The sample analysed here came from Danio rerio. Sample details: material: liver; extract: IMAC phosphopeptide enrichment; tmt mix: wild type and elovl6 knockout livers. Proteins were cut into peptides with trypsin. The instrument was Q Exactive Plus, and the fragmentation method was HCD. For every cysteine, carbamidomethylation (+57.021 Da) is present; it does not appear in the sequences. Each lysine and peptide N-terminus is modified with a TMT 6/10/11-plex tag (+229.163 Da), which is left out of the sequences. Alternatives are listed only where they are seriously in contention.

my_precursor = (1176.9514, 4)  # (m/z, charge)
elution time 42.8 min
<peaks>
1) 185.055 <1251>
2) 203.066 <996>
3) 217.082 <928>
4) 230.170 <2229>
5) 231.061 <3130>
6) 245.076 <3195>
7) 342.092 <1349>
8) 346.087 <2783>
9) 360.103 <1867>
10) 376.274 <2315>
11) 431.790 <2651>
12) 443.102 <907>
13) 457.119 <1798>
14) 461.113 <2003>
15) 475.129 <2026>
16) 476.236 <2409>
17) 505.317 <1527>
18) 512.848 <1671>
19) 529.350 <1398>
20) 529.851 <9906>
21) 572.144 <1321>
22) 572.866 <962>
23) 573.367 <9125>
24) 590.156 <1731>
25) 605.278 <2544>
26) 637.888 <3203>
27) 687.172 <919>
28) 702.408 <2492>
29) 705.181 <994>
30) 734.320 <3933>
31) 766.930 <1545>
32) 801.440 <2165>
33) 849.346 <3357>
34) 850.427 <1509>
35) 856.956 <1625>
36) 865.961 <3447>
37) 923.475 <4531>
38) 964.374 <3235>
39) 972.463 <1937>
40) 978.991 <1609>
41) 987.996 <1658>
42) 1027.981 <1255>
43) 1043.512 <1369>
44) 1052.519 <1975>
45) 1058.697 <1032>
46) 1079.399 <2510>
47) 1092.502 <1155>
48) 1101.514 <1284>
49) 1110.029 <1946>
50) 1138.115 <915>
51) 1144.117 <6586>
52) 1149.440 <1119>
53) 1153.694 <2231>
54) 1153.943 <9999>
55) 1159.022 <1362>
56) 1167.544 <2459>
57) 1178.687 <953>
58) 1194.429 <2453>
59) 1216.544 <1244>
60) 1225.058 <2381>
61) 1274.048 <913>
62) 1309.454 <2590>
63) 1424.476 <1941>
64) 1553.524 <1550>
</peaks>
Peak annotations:
ion	m/z
y1	376.27
y2	505.32
y3++	431.79
y5	1058.70
y5++	529.85
y6++	573.37
y7++	637.89
y8++	702.41
y9++	766.93
y10++	850.43
y12++	972.46
y14++	1101.51
y15++	1159.02
y17++	1274.05
y10-H3PO4++	801.44
y11-H3PO4++	865.96
y12-H3PO4++	923.48
y13-H3PO4++	988.00
y13-H2O++	1027.98
y14-H3PO4++	1052.52
y14-H2O++	1092.50
y15-H3PO4++	1110.03
y16-H3PO4++	1167.54
y17-H3PO4++	1225.06
internal DD-CO	203.07
internal ES	217.08
internal DD	231.06
internal DE	245.08
internal EDD-H2O	342.09
internal DDD	346.09
internal EDD	360.10
internal DDDD	461.11
internal EDDD	475.13
whole tag	230.17
Peptide: M(+15.99)DEEDDDDDDEDDDDEDDDEEDES(+79.97)EEESPVKEK
Est. probability: 85%
Formula: C172[13C]12H274N38[15N]3O98PS | Precursor mass error: +5.9 ppm | Intensity explained: 56% | Source protein: Nucleophosmin (npm1a, E7FCU0) | Location: 152-184 | Taxon: Danio rerio | Precursor neutral mass: 4703.776 Da | Residues whose order the peaks leave open: M1-E16, D22-E23, P29-V30